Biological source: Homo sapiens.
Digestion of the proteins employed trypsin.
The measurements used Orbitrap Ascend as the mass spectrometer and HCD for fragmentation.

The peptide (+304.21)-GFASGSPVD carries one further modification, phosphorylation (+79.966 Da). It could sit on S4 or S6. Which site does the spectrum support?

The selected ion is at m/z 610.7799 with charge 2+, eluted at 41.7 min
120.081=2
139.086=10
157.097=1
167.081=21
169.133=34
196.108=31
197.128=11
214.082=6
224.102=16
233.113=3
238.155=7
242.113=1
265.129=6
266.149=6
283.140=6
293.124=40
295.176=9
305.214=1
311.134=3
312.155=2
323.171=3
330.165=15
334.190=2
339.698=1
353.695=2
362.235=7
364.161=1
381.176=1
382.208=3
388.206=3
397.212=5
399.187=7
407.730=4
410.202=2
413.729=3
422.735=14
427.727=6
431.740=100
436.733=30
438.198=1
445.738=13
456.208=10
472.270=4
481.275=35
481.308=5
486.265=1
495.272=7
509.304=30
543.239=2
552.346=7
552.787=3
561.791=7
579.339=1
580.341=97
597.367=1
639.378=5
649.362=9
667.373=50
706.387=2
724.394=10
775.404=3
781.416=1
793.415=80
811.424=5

(+304.21)-GFASGS(+79.97)PVD, with S6 as the site. Compatible with b(4) at 667.373 and b(5) at 724.394: S6. Not compatible: S4.

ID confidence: firm, 99%
Annotated peaks: 120.081 = immonium F | 169.133 = int PV-CO | 197.128 = int PV | 233.113 = y(2) | 305.214 = tag ion | 312.155 = y(3)-H2O | 330.165 = y(3) | 362.235 = b(1) | 399.187 = y(4)-H3PO4 | 456.208 = y(5)-H3PO4 | 481.308 = a(2) | 509.304 = b(2) | 543.239 = y(6)-H3PO4 | 552.346 = a(3) | 561.791 = prec-H3PO4(2+) | 580.341 = b(3) | 639.378 = a(4) | 649.362 = b(4)-H2O | 667.373 = b(4) | 706.387 = b(5)-H2O | 724.394 = b(5) | 793.415 = b(6)-H3PO4